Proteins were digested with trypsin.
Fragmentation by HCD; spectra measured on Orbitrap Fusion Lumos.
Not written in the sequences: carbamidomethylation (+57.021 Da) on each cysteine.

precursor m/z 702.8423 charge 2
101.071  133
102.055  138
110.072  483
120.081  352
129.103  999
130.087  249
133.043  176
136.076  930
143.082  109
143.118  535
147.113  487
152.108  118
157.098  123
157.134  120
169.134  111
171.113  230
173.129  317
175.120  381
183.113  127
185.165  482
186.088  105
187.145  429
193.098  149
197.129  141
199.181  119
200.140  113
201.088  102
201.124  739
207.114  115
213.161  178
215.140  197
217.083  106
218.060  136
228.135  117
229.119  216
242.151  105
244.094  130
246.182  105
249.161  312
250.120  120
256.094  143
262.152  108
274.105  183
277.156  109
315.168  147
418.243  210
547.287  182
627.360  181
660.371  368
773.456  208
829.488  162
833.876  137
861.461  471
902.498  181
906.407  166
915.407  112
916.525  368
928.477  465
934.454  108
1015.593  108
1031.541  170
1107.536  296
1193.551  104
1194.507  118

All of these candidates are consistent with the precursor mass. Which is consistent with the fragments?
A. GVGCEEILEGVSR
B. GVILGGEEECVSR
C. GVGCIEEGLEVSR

Choose A, GVGCEEILEGVSR.

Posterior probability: 99%
Fragment ions:
mz,ion
102.055,immonium E
129.103,a2
133.043,immonium C(cam)
157.098,b2
175.120,y1
262.152,y2
418.243,y4
547.287,y5
660.371,y6
773.456,y7
902.498,y8
1031.541,y9